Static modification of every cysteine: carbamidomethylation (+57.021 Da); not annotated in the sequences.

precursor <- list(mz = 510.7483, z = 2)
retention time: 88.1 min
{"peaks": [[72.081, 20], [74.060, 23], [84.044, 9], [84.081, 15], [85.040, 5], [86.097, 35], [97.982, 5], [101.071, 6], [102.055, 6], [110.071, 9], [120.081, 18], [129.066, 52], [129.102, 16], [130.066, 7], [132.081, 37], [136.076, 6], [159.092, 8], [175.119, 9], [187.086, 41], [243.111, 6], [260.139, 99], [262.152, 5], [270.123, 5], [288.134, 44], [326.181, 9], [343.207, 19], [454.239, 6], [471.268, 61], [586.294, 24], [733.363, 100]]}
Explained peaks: 74.060 = a1, 84.044 = Imm-Q-NH3, 101.071 = Imm-Q, 120.081 = Imm-F, 159.092 = Imm-W, 175.119 = y1, 260.139 = a2, 270.123 = b2-H2O, 288.134 = b2, 326.181 = y3-NH3, 343.207 = y3, 454.239 = y4-NH3, 471.268 = y4, 586.294 = y5, 733.363 = y6
Candidates:
  TWFDQPAR | 0.99
Modifications: none
Formula: C47H65N13O13
Precursor error: -0.4 ppm
Intensity explained: 62%
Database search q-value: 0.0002
Source protein: Large ribosomal subunit protein eL13 (rpl-13, P91128)
Location: 24-31
Protein's organism: Caenorhabditis elegans
Precursor neutral mass: 1019.482 Da
Residues whose order the peaks leave open: T1-W2, P6-A7

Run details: Organism: Caenorhabditis elegans. Sample details: material: whole animals, neuronal proteins labelled by TurboID; genotype: pkc-1(nj3) loss of function; pan-neuronal TurboID; time: young adult; extract: streptavidin-enriched proteins, total peptides. Proteolysis: trypsin. Spectra were acquired by HCD fragmentation; the instrument was Q Exactive HF.